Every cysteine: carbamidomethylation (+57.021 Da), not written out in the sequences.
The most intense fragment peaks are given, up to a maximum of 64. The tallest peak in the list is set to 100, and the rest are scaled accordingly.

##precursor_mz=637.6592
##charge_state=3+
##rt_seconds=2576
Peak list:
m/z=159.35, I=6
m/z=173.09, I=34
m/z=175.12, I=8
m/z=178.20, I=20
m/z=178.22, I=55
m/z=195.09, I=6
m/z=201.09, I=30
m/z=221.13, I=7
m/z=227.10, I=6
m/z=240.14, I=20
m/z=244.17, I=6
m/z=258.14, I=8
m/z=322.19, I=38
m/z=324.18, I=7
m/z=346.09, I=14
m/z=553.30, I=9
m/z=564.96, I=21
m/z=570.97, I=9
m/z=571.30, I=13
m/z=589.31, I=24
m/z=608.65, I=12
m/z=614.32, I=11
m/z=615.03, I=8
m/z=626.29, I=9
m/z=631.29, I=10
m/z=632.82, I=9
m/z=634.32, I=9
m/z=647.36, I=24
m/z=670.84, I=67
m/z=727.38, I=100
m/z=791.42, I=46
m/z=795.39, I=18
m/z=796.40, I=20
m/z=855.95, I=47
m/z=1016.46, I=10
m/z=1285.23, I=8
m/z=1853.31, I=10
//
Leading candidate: AEEKLYSRTGEPVEFR
Confidence: secure
Modifications: none; Formula: C84H131N23O28; Error: +1.2 ppm; Source protein: Complement factor H (EGK_01830, G7MF07); Residues: 1127-1142; Species: Macaca mulatta; Stretches of unproven order: A1-E2, S7-E11, P12-E14
Explained peaks: y(12) 2+ (727.38) | y(11) 2+ (670.84) | y(14) 2+ (855.95) | y(13) 2+ (791.42) | y(2) (322.19) | a(2) (173.09) | b(2) (201.09) | y(10) 2+ (589.31) | y(5) (647.36) | int. EK-H2O (240.14) | b(14) 2+ (795.39) | b(5) (571.30) | y(14) 3+ (570.97) | b(11) 2+ (632.82) | b(5)-H2O (553.30) | int. EK (258.14) | y(1) (175.12) | y(5) 2+ (324.18) | int. EP (227.10)

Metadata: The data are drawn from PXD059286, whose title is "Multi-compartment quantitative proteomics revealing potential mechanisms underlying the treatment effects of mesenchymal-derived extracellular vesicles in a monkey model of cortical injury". Derived from Macaca mulatta. The digest was prepared with trypsin. Measured on Orbitrap Fusion Lumos (HCD).